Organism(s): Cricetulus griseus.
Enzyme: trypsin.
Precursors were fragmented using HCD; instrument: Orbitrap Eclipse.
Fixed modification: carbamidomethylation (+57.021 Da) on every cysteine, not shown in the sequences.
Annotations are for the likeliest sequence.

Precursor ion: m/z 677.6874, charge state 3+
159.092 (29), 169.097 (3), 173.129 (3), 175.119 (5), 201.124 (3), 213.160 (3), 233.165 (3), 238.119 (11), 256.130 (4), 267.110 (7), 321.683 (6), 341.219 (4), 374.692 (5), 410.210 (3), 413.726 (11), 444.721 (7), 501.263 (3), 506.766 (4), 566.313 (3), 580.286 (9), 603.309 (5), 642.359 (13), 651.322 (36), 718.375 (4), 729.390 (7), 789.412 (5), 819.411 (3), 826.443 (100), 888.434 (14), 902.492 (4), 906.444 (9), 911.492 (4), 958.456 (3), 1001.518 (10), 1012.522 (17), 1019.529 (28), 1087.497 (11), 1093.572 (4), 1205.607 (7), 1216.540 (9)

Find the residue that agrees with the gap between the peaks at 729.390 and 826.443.
The gap comes to 97.053. The residue that fits is proline (P), residue mass 97.053.

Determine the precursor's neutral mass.
2030.040 Da, the result of (m/z minus 1.00728) times 3.

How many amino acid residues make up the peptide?
The peptide is 20 residues long.

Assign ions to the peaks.
y_1 +R at 175.119, y_5 at 642.359, y_5^2 at 321.683, y_6 +S at 729.390, y_7 +P at 826.443, y_7^2 at 413.726, y_8 +W at 1012.522, y_8^2 at 506.766, b_7 at 580.286, b_8 +A at 651.322, b_9^2 +P at 374.692, b_10 +A at 819.411, b_10^2 at 410.210, b_11 +S at 906.444, b_12 +L at 1019.529, b_13 +W at 1205.607, b_13^2 at 603.309, b_11-H2O at 888.434, b_11-H2O^2 at 444.721, b_12-H2O at 1001.518, b_12-H2O^2 at 501.263, internal AP at 169.097, internal SL-CO at 173.129, internal SL at 201.124, internal PAS-H2O at 238.119, internal PAS at 256.130, imm(W) at 159.092

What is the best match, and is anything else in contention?
HGAASGVAPASLWPSPEQLR (confident)
Another precursor seems to contribute: IVQLLAGVADQTK, 2+, precursor 678.40. Ions: b_2 at 213.160, b_3 at 341.219, y_7 at 718.375, y_8 at 789.412, y_9 at 902.492